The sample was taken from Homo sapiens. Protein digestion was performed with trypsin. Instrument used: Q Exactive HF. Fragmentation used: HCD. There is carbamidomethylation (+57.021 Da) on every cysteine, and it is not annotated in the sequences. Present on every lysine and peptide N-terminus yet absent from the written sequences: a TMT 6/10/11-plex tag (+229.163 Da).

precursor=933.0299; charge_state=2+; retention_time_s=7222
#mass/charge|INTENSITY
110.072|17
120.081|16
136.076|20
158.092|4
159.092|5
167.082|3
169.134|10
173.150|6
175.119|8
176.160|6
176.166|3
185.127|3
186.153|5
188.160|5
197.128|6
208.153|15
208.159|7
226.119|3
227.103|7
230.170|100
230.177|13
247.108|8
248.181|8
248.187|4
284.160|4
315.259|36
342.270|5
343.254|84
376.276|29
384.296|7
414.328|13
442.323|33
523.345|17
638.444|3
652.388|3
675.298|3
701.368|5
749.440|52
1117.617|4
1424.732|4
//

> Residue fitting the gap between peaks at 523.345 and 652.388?
It works out to 129.043, which fits glutamate (E) (residue mass 129.043).

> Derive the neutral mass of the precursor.
From (m/z − 1.00728) × 2 we get 1864.045 Da.

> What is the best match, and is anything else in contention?
LVPVSFEDPEFK
Match confidence: very high, 99%

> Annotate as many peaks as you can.
230.170 cleaved tag | 343.254 b(1) | 749.440 y(4) | 315.259 a(1) | 442.323 b(2) | 376.276 y(1) | 523.345 y(2) | 120.081 immonium F | 414.328 a(2) | 169.134 int(VP-CO) | 227.103 int(PE) | 197.128 int(VP) | 284.160 int(PVS) | 652.388 y(3) | 638.444 b(4) | 675.298 int(PVSFED)

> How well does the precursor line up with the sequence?
The calculated m/z equals 933.0267; accordingly, the error equals +3.5 ppm.

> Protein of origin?
Isoform ATE1-2 of Arginyl-tRNA--protein transferase 1 (ATE1, O95260-2), residues 274 to 285.